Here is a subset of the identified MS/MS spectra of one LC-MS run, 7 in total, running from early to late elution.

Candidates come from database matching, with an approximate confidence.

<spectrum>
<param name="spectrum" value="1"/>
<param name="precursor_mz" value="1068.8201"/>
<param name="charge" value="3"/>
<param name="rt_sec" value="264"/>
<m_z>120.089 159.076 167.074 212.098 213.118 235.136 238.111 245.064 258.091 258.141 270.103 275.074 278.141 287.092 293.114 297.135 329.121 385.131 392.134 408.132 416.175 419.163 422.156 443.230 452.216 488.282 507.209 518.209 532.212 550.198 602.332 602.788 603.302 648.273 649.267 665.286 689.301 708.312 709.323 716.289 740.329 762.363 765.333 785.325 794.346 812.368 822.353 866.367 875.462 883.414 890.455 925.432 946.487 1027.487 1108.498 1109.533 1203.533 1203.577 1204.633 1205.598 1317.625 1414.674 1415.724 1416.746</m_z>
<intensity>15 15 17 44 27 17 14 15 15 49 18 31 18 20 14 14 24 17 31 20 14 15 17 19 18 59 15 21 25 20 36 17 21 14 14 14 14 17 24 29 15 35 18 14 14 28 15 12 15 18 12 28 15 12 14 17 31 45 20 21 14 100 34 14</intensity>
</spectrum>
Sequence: SAVYDEFISAYEEGQTPNPC(cam)ALC(cam)NPLMK [0.90]
Backbone bonds with an ion: 12 of 27
Annotation:
488.282: y4
602.332: y5
762.363: y6
875.462: y7
946.487: y8
1203.577: y10
1317.625: y11
1414.674: y12
159.076: b2
258.141: b3
665.286: b6
925.432: b8
794.346: b7-H2O
422.156: int. YEE
507.209: int. VYDE
716.289: int. PC(cam)ALC(cam)N

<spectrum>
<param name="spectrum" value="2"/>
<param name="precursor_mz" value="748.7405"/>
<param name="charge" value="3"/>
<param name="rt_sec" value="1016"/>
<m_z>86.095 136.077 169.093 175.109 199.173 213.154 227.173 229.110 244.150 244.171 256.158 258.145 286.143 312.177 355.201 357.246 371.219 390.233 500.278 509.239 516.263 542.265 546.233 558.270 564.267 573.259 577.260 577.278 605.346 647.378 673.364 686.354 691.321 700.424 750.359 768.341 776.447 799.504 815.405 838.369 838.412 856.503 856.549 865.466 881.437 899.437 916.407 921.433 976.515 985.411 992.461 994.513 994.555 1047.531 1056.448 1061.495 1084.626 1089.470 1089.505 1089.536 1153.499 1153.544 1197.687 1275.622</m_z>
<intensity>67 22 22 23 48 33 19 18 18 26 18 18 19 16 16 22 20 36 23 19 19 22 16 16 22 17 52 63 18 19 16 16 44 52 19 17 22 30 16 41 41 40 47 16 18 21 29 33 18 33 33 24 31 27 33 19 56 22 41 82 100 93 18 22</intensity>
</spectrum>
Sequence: LSFTDAQGNIIDLGVIETIPK [0.90]
Backbone bonds with an ion: 8 of 20
Annotation:
357.246: y3
700.424: y6
799.504: y7
856.503: y8
1084.626: y10
1197.687: y11
564.267: b5
1047.531: b10
1275.622: b12
647.378: y12-NH3^2
916.407: b9-H2O
86.095: immonium L/I

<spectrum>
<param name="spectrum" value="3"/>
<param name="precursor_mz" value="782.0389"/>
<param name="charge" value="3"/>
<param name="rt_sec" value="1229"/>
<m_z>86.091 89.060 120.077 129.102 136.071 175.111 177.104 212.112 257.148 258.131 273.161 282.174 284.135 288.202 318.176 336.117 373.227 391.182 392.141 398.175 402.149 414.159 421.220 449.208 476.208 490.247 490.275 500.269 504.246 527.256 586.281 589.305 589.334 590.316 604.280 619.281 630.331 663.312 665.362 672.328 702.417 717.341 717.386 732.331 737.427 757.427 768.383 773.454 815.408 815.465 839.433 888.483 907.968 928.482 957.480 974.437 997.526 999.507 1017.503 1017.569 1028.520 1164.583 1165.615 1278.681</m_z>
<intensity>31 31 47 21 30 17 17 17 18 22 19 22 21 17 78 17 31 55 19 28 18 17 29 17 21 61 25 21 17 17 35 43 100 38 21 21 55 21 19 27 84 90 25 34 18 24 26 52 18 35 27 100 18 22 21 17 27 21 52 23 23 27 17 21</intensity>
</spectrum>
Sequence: VAFMPWNGYNFEDAIVVSER [0.90]
Backbone bonds with an ion: 5 of 19
Annotation:
589.334: y5
702.417: y6
773.454: y7
888.483: y8
1164.583: y10
999.507: y9-H2O

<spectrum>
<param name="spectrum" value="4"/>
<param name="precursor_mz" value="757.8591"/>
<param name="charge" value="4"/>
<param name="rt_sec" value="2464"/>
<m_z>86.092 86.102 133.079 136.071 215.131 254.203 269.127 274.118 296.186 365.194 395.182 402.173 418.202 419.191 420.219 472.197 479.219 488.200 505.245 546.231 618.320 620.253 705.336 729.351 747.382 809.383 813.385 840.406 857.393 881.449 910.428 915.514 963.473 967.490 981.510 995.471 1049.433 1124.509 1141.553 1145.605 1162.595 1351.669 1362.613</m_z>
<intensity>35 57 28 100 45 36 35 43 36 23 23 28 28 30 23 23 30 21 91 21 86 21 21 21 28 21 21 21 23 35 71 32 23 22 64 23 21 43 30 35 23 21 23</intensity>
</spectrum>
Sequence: LC(cam)LEEVC(cam)LNHELLNFYAYELSGGER [0.90]
Backbone bonds with an ion: 6 of 24
Annotation:
418.202: y4
505.245: y5
618.320: y6
910.428: y8
274.118: b2
1141.553: b18^2
729.351: y7-H2O
365.194: int. LNH

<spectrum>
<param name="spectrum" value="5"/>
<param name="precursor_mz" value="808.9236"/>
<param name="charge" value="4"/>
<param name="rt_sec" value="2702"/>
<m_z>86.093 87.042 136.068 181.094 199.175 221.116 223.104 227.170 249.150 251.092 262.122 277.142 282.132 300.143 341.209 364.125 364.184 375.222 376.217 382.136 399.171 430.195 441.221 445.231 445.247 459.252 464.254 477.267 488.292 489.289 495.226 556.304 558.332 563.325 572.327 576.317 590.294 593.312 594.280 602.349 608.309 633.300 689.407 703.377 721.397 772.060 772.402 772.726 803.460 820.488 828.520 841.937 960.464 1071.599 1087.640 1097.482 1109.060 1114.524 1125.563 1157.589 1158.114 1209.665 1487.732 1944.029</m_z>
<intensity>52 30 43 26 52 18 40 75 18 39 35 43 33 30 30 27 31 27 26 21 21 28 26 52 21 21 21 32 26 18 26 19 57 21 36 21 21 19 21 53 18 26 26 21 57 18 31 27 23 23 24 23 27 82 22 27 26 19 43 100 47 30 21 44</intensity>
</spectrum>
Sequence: LLMSYLVVPTTANFNNVM(ox)HGGELLNLLDK [0.90]
Backbone bonds with an ion: 10 of 28
Annotation:
375.222: y3
602.349: y5
828.520: y7
1071.599: y10
841.937: y15^2
1109.060: y20^2
1157.589: y21^2
772.060: y21^3
445.247: b4
608.309: b5
721.397: b6
590.294: b5-H2O
703.377: b6-H2O
364.184: int. SYL
495.226: int. LMSY

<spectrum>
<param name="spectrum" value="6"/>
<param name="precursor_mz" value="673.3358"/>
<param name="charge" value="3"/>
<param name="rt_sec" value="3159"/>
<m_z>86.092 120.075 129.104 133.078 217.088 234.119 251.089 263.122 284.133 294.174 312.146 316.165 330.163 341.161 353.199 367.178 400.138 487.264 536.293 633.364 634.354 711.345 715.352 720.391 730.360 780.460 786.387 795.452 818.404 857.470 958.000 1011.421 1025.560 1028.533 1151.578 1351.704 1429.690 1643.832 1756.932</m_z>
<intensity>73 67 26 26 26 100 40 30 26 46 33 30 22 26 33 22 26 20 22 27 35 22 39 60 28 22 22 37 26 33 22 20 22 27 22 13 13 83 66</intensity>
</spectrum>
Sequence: NFLTLDYFFHSPLEFK [0.90]
Backbone bonds with an ion: 7 of 15
Annotation:
633.364: y5
720.391: y6
857.470: y7
1151.578: y9
1429.690: y11
715.352: y11^2
1643.832: y13
1756.932: y14
129.104: y1-H2O

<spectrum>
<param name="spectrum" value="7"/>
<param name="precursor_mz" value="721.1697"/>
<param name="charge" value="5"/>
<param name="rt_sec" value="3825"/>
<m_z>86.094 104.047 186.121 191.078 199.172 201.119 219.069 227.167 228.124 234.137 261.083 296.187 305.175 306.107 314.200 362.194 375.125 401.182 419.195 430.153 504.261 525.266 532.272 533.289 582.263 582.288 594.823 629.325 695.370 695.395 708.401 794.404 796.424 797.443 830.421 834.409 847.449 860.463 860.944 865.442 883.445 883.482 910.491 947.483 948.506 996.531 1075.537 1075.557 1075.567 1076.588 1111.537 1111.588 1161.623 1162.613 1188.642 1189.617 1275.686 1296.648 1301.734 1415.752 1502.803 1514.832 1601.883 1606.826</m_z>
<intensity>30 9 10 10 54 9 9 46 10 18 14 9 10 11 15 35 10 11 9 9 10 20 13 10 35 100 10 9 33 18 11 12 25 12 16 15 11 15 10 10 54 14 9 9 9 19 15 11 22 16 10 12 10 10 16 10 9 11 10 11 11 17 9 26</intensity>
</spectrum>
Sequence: IISMSPPSSGGTHLIQILNVMENADLSTLGYGASK [0.90]
Backbone bonds with an ion: 11 of 34
Annotation:
525.266: y5
582.288: y6
695.370: y7
796.424: y8
883.445: y9
996.531: y10
1296.648: y13
532.272: b5
629.325: b6
1606.826: b16
860.463: b17^2
865.442: y9-H2O
419.195: int. ISMS
430.153: int. ENAD
86.094: immonium L/I

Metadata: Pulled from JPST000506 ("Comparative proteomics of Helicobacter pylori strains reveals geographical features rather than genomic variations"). Sample conditions: organism: Helicobacter pylori. Proteolysis: trypsin.